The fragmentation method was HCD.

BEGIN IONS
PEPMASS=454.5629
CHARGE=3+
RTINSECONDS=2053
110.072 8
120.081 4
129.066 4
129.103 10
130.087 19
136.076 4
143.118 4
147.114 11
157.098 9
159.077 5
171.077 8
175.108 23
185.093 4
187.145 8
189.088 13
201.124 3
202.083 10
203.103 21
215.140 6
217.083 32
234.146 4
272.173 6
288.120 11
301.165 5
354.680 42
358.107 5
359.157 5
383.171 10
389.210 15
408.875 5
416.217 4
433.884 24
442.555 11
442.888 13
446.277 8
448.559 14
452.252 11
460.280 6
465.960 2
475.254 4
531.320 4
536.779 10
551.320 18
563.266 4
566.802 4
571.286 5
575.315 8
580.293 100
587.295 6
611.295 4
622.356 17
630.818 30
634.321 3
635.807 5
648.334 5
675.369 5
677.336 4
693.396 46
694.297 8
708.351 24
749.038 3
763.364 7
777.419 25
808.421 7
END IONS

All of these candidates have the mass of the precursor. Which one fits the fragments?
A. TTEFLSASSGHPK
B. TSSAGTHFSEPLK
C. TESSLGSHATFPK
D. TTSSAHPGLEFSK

TTSSAHPGLEFSK, choice D. Tally of matched b and y ions: 4 for A, 4 for B, 2 for C and 8 for D.

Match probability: 0.99
Matched peaks:
580.29 y11++
630.82 y12++
777.42 y7
175.11 a2
203.10 b2
130.09 y1-NH3
389.21 y7++
448.56 precursor-H2O+++
147.11 y1
536.78 y10++
383.17 SSAH internal
129.10 y1-H2O
110.07 imm. H
571.29 y11-H2O++
359.16 b4-H2O
185.09 b2-H2O
120.08 imm. F
234.15 y2